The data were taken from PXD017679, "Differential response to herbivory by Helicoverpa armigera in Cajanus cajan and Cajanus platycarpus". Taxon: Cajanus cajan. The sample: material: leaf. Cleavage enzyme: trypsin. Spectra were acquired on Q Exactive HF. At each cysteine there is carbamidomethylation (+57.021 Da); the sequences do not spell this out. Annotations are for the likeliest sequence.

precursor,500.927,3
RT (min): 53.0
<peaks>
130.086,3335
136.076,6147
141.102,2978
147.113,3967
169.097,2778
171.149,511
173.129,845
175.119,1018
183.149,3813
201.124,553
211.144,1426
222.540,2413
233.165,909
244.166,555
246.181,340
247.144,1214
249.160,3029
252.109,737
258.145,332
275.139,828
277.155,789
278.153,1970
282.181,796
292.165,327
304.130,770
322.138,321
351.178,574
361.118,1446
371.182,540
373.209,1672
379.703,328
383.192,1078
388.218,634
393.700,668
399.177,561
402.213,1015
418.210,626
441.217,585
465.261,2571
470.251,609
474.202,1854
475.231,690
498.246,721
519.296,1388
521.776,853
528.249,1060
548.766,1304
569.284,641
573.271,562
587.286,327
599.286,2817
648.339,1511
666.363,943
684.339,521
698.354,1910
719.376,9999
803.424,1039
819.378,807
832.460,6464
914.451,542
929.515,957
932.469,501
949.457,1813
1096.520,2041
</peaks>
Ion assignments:
m/z 147.113: y1 +K
m/z 278.153: y2 +M
m/z 441.217: y3 +Y
m/z 528.249: y4 +S
m/z 599.286: y5 +A
m/z 698.354: y6 +V
m/z 418.210: y7^2+ +H
m/z 949.457: y9 +GG
m/z 475.231: y9^2+
m/z 1096.520: y10 +F
m/z 548.766: y10^2+
m/z 292.165: b2 +KY
m/z 666.363: b6
m/z 803.424: b7 +H
m/z 402.213: b7^2+
m/z 130.086: y1-NH3
m/z 275.139: b2-NH3
m/z 393.700: b7-NH3^2+
m/z 521.776: b10-H2O^2+
m/z 252.109: int GGH
m/z 258.145: int VAS
m/z 304.130: int ASY-H2O
m/z 322.138: int ASY
m/z 351.178: int GGHV
m/z 399.177: int FGGH
m/z 136.076: Y immonium
Plausible peptides:
1. KYIFGGHVASYMK (prob. 50%)
2. KYLFGGHVASYMK (prob. 50%)
I/L variants: identical fragment masses.
Likely also present: APIAECLVK [z=2] - b2 169.097, y2 246.181, b3 282.181, y4 519.296, y5 648.339, y6 719.376, y7 832.460, y8 929.515